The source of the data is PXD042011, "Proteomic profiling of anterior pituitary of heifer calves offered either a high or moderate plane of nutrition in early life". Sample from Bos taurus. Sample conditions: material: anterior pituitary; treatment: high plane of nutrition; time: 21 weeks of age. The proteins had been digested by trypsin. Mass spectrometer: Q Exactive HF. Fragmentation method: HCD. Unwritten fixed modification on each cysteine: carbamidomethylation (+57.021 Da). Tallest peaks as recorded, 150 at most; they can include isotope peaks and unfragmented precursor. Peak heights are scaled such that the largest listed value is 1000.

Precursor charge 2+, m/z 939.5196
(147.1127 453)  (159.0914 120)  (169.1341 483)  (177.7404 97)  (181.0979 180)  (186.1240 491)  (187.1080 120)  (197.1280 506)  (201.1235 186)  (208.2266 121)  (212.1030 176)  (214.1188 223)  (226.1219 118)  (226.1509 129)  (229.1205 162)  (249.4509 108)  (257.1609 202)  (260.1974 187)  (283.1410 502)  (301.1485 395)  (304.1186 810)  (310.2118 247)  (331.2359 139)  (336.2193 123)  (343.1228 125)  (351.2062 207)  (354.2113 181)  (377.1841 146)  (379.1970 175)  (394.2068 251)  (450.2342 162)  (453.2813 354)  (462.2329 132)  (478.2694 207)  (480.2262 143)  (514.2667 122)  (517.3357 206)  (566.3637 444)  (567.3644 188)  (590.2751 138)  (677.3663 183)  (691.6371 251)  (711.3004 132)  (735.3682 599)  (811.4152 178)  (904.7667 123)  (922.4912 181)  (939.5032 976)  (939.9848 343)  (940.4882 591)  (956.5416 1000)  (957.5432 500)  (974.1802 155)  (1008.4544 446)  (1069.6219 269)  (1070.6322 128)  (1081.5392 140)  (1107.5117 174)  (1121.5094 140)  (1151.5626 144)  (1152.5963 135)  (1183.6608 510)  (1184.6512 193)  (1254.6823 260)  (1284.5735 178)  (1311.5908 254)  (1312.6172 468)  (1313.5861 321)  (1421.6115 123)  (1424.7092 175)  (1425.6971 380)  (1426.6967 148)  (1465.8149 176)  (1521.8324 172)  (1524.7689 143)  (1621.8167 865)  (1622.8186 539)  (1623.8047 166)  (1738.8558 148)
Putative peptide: VEQGPLANLPNLDSVALK, almost certain
Chemical formula: C83H140N22O27
Mass error: -0.6 ppm
Explained intensity: 23%
Cleavages seen: 9 of 17
Source protein: Conserved oligomeric Golgi complex subunit 6 (COG6, Q3SZI7)
Organism: Bos taurus
Neutral mass: 1877.025 Da
Assignments: 147.1127 is y1 | 201.1235 is a2 | 229.1205 is b2 | 260.1974 is y2 | 283.1410 is internal-QGP | 331.2359 is y3 | 517.3357 is y5 | 677.3663 is b7-H2O | 922.4912 is b9 | 956.5416 is y9 | 957.5432 is y9+i | 1069.6219 is y10 | 1070.6322 is y10+i | 1183.6608 is y11 | 1254.6823 is y12
Apparently also in the isolation window: AGKPVICATQMLESMIK (2+, m/z 938.99): 257.1609 is b3 | 354.2113 is b4 | 453.2813 is b5 | 478.2694 is y4 | 566.3637 is b6